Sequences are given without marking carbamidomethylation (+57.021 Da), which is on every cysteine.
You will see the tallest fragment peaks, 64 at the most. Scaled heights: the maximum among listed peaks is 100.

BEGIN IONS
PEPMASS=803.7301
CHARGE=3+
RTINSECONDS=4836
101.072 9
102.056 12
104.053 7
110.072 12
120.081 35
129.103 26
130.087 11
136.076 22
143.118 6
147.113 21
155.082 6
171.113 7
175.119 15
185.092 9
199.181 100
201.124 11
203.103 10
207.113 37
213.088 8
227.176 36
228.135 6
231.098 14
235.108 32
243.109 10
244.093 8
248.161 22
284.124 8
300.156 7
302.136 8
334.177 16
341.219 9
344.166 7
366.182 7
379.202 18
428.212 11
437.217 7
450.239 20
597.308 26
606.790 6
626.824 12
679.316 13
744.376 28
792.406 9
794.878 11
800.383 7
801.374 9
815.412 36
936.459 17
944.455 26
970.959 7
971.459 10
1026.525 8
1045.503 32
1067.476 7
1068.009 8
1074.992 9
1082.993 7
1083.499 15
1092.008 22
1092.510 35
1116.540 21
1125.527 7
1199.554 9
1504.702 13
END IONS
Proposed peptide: LINQGEHLGTTEATEAFFAMTK
Posterior probability: 0.99
Alternative assignments: n/a
Theoretical neutral mass: 2408.1682 Da
Matched intensity: 70%
Bond coverage: 15 of 21
Identified fragments: 101.072 = imm. Q, 102.056 = imm. E, 104.053 = imm. M, 110.072 = imm. H, 120.081 = imm. F, 129.103 = y1-H2O, 130.087 = y1-NH3, 143.118 = LG-CO internal, 147.113 = y1, 171.113 = LG internal, 185.092 = TT-H2O internal, 199.181 = a2, 203.103 = TT internal, 213.088 = TE-H2O internal, 227.176 = b2, 228.135 = IN internal, 231.098 = TE internal, 243.109 = NQ internal, 248.161 = y2, 284.124 = TEA-H2O internal, 302.136 = TEA internal, 341.219 = b3, 366.182 = AFF internal, 379.202 = y3, 437.217 = GEHL internal, 450.239 = y4, 597.308 = y5, 744.376 = y6, 792.406 = b7, 815.412 = y7, 944.455 = y8, 970.959 = y18^2, 971.459 = y18^2 iso1, 1045.503 = y9, 1083.499 = y20-NH3^2, 1092.008 = y20^2, 1092.510 = y20^2 iso1, 1116.540 = y10, 1504.702 = y14

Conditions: Origin (species): Homo sapiens. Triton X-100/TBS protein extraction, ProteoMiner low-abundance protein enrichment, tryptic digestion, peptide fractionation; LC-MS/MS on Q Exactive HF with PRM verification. Sample details: material: kidney tissue; method: LC-MS/MS, Q Exactive HF. Fragmentation was carried out by HCD.